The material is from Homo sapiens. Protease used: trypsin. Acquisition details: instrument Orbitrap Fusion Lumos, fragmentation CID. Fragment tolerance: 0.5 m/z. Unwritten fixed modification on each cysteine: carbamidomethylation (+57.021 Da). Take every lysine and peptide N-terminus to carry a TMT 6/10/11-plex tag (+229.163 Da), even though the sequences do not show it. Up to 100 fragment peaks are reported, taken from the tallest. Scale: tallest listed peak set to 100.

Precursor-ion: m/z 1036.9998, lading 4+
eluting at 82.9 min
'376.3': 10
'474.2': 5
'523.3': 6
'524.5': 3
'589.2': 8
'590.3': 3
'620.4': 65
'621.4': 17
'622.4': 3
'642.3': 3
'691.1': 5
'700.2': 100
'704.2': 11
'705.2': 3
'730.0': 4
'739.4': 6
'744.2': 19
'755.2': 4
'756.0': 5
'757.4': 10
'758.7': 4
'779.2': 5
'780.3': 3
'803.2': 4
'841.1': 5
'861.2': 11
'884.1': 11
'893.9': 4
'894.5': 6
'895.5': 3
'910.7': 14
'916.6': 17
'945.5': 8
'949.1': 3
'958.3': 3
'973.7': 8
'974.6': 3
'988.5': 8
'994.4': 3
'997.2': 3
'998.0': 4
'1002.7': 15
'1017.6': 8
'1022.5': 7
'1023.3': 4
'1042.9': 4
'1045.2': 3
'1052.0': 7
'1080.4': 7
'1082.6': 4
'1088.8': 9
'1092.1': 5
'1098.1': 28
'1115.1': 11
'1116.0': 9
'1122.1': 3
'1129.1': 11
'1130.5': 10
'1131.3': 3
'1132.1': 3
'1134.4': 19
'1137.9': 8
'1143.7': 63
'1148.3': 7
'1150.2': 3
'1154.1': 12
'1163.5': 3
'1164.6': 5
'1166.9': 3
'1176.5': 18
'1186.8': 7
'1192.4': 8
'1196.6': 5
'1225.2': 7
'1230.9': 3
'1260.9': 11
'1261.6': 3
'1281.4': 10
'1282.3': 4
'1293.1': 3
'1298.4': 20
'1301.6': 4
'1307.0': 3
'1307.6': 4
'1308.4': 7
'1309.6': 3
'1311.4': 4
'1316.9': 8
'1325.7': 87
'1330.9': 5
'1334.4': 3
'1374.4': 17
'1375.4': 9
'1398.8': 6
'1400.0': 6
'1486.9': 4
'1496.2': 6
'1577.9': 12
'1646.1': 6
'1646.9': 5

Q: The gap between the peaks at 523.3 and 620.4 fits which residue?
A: Gap 97.1: proline (P), residue mass 97.1.

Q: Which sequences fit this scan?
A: EDDDVIVNKPHVS[+79.9663]DEEEEEPPFYHHPFK (confidence 0.99)

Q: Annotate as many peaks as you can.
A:
* 700.2 = y9++
* 620.4 = y3
* 1143.7 = b25-H3PO4+++
* 744.2 = b9++
* 621.4 = y3 isotope
* 916.6 = b19+++ or b6
* 1374.4 = b19++
* 1002.7 = b14-H3PO4++
* 910.7 = b12++
* 861.2 = b11++
* 1260.9 = b18-H3PO4++
* 704.2 = b4
* 1130.5 = b24+++
* 757.4 = y4
* 376.3 = y1
* 1281.4 = y18++ or y19-H3PO4++
* 945.5 = b13-H3PO4++
* 973.7 = y20-H3PO4+++
* 589.2 = b3
* 1022.5 = y14++
* 523.3 = y2
* 739.4 = y4-H2O
* 894.5 = y5
* 1398.8 = y9
* 474.2 = b2
* 1486.9 = b9
* 1301.6 = y8
* 803.2 = b5
* 895.5 = y5 isotope
* 1163.5 = y16++
* 705.2 = b4 isotope
* 524.5 = y2 isotope
* 590.3 = b3 isotope